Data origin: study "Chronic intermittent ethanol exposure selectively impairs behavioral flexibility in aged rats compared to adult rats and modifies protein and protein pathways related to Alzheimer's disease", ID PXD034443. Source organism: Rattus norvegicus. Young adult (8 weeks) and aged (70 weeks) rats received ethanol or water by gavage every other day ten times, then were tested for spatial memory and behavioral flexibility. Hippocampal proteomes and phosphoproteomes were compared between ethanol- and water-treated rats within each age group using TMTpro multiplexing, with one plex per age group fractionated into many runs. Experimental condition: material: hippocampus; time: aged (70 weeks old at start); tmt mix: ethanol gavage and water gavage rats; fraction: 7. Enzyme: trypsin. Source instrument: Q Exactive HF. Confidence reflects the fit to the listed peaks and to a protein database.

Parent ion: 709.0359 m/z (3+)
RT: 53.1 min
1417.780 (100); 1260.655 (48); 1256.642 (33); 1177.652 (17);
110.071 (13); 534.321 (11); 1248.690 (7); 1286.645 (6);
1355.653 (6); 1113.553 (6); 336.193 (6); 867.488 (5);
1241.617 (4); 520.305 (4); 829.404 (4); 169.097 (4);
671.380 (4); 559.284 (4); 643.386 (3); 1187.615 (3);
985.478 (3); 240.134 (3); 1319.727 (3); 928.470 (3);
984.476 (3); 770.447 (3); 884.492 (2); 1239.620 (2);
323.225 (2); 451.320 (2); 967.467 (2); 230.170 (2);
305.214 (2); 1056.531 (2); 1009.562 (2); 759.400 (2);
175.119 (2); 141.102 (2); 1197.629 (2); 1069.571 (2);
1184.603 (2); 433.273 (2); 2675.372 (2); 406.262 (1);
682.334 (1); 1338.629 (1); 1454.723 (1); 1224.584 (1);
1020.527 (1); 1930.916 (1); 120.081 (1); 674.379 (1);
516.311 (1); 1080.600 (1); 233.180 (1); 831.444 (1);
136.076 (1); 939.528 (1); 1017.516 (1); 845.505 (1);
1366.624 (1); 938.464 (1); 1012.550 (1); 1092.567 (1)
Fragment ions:
imm. H 110.071
imm. F 120.081
y1 175.119
tag ion 305.214
b3++ 336.193
b1 406.262
b2-H2O 516.311
b2 534.321
a3 643.386
b3 671.380
y5 682.334
b4 770.447
y6 829.404
b5 884.492
y7 928.470
b6 1012.550
y8 1056.531
b7 1069.571
y9 1113.553
b8 1197.629
y10-NH3 1224.584
y10 1241.617
y11-NH3 1338.629
y11 1355.653
y12 1454.723
Likeliest peptide: [TMTpro]-TQHVNQGQVFQMTFR
Match probability: 0.99
Formula: C87[13C]7H146N26[15N]2O26S
Monoisotopic mass: 2124.0859 Da
Precursor mass error: -0.0 ppm
Explained intensity: 23%
Bond coverage: 11 of 14
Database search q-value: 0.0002
Neutral mass: 2124.086 Da